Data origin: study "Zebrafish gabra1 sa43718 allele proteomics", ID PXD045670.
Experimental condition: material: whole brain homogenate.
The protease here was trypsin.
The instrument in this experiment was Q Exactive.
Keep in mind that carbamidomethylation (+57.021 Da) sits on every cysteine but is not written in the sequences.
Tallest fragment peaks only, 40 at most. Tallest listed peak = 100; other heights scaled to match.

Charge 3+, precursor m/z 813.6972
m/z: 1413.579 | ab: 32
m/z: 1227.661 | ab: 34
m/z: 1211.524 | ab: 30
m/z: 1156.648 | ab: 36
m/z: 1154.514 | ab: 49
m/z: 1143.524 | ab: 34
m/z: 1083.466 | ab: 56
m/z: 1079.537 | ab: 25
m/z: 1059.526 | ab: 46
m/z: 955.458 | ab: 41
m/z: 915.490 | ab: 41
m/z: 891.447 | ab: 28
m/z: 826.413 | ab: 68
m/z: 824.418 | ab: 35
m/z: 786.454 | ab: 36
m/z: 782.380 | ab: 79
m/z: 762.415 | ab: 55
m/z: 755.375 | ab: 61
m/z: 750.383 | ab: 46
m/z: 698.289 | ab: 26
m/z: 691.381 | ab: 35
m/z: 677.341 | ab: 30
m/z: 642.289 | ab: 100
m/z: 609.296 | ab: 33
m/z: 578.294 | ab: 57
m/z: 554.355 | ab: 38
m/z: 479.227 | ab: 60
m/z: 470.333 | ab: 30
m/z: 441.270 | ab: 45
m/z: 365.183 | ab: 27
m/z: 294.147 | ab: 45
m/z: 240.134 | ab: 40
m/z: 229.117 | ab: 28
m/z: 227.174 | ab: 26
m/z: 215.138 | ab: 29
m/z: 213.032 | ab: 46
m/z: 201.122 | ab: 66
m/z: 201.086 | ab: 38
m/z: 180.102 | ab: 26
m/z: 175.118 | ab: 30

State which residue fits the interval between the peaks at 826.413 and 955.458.
The spacing of 129.045 matches glutamate (E), whose residue mass is 129.043.

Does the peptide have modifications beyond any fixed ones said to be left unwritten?
Yes. To be listed: oxidation on M22.

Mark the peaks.
y2 +M(ox)K 294.147; y3 +A 365.183; y4 +N 479.227; y5 +Y 642.289; y6 +L 755.375; y7 +A 826.413; y8 +E 955.458; b6 609.296; b10 1083.466; b11 +A 1154.514; b12 +G 1211.524; b14 +SD 1413.579; y5-CH4SO 578.294; y7-CH4SO 762.415; b3-H2O 240.134; b14-H2O^2+ 698.289

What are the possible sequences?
{"GTVVDHPDFDAGSDAEALYNAM(ox)K": "very high"}

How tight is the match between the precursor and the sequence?
Computed m/z 813.6971, giving +0.1 ppm error.